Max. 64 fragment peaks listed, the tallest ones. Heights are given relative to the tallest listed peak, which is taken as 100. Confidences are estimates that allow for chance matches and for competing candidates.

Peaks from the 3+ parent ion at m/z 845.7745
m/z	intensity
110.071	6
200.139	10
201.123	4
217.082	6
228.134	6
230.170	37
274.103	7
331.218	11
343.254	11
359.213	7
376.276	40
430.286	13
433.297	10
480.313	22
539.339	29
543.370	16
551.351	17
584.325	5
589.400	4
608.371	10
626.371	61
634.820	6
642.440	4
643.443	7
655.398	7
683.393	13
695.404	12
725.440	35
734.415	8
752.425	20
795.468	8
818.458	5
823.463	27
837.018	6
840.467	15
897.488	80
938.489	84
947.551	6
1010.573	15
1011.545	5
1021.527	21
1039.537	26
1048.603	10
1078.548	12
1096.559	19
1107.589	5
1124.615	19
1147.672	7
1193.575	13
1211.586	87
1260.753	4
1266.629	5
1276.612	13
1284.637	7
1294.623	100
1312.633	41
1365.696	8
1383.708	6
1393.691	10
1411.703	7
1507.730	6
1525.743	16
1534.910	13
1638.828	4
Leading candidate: [TMT6plex]-LHAGSGADTGDTVNIGDVSYK[TMT6plex]
Certainty: very high
Modifications: a TMT 6/10/11-plex tag on the N-terminus and a TMT 6/10/11-plex tag on K21 | Precursor mass error: -0.1 ppm | Intensity explained: 84% | Bond coverage: 20 of 20 | Species: Homo sapiens
Annotation:
110.071	6	immonium H
200.139	10	internal NI-CO
201.123	4	internal TV
217.082	6	internal DT
228.134	6	internal NI
230.170	37	whole tag
274.103	7	internal DTG
331.218	11	unknown
343.254	11	b1+
359.213	7	unknown
376.276	40	y1+
430.286	13	unknown
433.297	10	unknown
480.313	22	b2+
539.339	29	y2+
543.370	16	unknown
551.351	17	b3+
584.325	5	unknown
589.400	4	unknown
608.371	10	b4+
626.371	61	y3+
634.820	6	unknown
642.440	4	unknown
643.443	7	unknown
655.398	7	unknown
683.393	13	unknown
695.404	12	b5+
725.440	35	y4+
734.415	8	b6-H2O+
752.425	20	b6+
795.468	8	a7+
818.458	5	unknown
823.463	27	b7+
837.018	6	unknown
840.467	15	y5+
897.488	80	y6+
938.489	84	b8+
947.551	6	unknown
1010.573	15	y7+
1011.545	5	a9+
1021.527	21	b9-H2O+
1039.537	26	b9+
1048.603	10	unknown
1078.548	12	b10-H2O+
1096.559	19	b10+
1107.589	5	y8-NH3+
1124.615	19	y8+
1147.672	7	unknown
1193.575	13	b11-H2O+
1211.586	87	b11+
1260.753	4	unknown
1266.629	5	unknown
1276.612	13	unknown
1284.637	7	a12+
1294.623	100	b12-H2O+
1312.633	41	b12+
1365.696	8	unknown
1383.708	6	a13+
1393.691	10	b13-H2O+
1411.703	7	b13+
1507.730	6	b14-H2O+
1525.743	16	b14+
1534.910	13	unknown
1638.828	4	b15+

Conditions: In terms of species, the sample is from Homo sapiens. Sample details: material: esophageal biopsy; multiplexed: Barrett's esophagus, paired adjacent normal and non-Barrett's control biopsies. The protein sample was treated with trypsin for digestion. Which instrument? Q Exactive HF-X. These are deconvoluted peaks, so an ion of higher charge, the precursor included, can appear at its 1+ m/z.